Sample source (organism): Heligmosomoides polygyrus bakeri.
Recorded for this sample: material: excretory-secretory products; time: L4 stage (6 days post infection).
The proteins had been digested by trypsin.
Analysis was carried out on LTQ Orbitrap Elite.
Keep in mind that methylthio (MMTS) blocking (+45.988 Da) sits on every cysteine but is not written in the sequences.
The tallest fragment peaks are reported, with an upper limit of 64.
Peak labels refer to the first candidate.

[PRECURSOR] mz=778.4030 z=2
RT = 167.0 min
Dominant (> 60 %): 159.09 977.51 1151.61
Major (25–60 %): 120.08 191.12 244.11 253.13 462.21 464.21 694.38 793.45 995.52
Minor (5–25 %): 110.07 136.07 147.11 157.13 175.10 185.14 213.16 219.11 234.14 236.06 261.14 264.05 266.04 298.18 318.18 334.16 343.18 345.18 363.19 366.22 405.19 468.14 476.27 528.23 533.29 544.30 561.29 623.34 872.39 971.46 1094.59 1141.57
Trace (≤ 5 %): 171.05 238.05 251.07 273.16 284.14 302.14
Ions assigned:
120.08,imm F
147.11,y1
159.09,imm W
191.12,a2
219.11,b2
234.14,y2
318.18,int. VAF
334.16,int. FW
343.18,int. WGV
363.19,y3
405.19,b3
462.21,b4
476.27,y4
533.29,a5
561.29,b5
623.34,y5
694.38,y6
793.45,y7
977.51,y8-H2O
995.52,y8
1094.59,y9
1151.61,y10
Sequences that fit: {"AFWGVW(+15.99)VAFLESK": "90%"}
Modifications: oxidation on W6; Formula: C78H106N16O18; Mass error: +2.8 ppm; Share of listed intensity explained: 70%; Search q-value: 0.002; Protein match: GLOBIN domain-containing protein (HPBE_LOCUS208, A0A183F277); Organism: Heligmosomoides polygyrus; Precursor neutral mass: 1554.791 Da